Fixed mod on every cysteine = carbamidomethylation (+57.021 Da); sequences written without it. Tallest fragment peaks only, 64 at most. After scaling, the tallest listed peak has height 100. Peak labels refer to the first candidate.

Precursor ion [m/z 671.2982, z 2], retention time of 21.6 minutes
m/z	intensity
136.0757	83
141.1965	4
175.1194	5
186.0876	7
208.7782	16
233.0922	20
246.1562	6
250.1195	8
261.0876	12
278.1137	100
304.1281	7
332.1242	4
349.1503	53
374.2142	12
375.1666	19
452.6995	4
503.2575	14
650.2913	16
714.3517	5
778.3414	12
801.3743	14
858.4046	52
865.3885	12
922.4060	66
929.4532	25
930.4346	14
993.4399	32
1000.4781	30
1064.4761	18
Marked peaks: 175.1194 y1 | 246.1562 y2 | 374.2142 y3 | 503.2575 y4 | 650.2913 y5 | 865.3885 y7 | 922.4060 y8 | 993.4399 y9 | 1064.4761 y10 | 278.1137 b2 | 349.1503 b3 | 714.3517 y6-CH4SO | 858.4046 y8-CH4SO | 452.6995 y8-H2O++ | 1000.4781 y10-CH4SO | 261.0876 b2-NH3 | 332.1242 b3-NH3 | 250.1195 a2 | 186.0876 int(NA) | 136.0757 immonium Y
Rank 1: YNAAGSQM[Oxidation]EQAR
Conf.: 0.99
PTMs: oxidation on M8
Chemical formula: C53H84N18O21S
Theoretical neutral mass: 1340.5779 Da
Precursor mass error: +2.9 ppm
Matched intensity: 81%
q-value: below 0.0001
Observed mass: 1340.582 Da
Residues the ladder does not order: Y1-N2, S6-Q7

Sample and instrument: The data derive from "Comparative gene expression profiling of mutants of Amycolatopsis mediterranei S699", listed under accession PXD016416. Sampled organism(s): Amycolatopsis mediterranei S699. The sample: material: cells. Protein cleavage by trypsin. Data acquired on Q Exactive.